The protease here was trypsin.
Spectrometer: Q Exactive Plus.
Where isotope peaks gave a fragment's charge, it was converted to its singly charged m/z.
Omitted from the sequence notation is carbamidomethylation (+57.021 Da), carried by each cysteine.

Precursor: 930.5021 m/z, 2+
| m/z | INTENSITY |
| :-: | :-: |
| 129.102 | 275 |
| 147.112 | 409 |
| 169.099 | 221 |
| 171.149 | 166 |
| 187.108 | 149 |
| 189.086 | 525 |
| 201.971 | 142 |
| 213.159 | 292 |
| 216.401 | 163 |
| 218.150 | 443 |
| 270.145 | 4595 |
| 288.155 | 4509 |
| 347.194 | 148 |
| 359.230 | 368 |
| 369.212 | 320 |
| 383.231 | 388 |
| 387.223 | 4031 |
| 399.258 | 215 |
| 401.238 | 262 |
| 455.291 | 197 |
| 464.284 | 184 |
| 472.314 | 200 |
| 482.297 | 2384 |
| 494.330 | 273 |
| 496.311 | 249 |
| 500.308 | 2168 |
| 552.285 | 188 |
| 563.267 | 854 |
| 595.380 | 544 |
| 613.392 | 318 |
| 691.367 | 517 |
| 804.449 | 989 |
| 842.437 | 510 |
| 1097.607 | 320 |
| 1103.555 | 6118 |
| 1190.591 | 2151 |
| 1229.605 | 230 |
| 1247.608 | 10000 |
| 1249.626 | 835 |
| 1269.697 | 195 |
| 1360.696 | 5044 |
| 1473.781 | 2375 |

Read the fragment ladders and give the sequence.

The neutral mass of the precursor (m/z 930.5021, 2+) is 1858.990 Da.

For the y series, read from the C-terminus and start from water plus a proton (19.018):
y1 147.112: +128.094 = K
y2 218.150: +71.038 = A
y3 347.194: +129.044 = E
y5 563.267: +216.073 = perhaps D + T, or E + S (order unknown)
y6 691.367: +128.100 = K
y7 804.449: +113.082 = L/I
y 1103.555: +299.106 = an open gap
y 1190.591: +87.036 = S
y 1247.608: +57.017 = G
y 1360.696: +113.088 = L/I
y 1473.781: +113.085 = L/I
MH+ - last y ion: 386.22 = an open gap

b ladder, starting at 1.007 for a proton, read from the N-terminus:
b2 189.086: +188.079 = perhaps G + M, or S + T (order unknown)
b3 288.155: +99.069 = V
b4 387.223: +99.068 = V
b5 500.308: +113.085 = L/I
b6 613.392: +113.084 = L/I

Sequence with mass gaps: {188.079}VVLLGS{299.106}LK{216.073}EAK. L stands for leucine or isoleucine, which have the same mass.

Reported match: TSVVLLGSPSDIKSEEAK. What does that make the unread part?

- TS: calculated 188.080, observed 188.079
- PSD: calculated 299.112, observed 299.106
- SE: calculated 216.075, observed 216.073
Whole peptide: calculated 1858.989 Da, measured 1858.990.

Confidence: near certain
Identified fragments: 129.102 -> y1-H2O, 147.112 -> y1, 169.099 -> int. SV-H2O, 187.108 -> int. SV, 189.086 -> b2, 213.159 -> int. VL, 218.150 -> y2, 270.145 -> b3-H2O, 288.155 -> b3, 347.194 -> y3, 359.230 -> a4, 369.212 -> b4-H2O, 387.223 -> b4, 399.258 -> int. SVVL, 472.314 -> a5, 482.297 -> b5-H2O, 500.308 -> b5, 552.285 -> y10 2+, 563.267 -> y5, 595.380 -> b6-H2O, 613.392 -> b6, 691.367 -> y6, 804.449 -> y7, 1103.555 -> y10, 1190.591 -> y11, 1229.605 -> y12-H2O, 1247.608 -> y12, 1360.696 -> y13, 1473.781 -> y14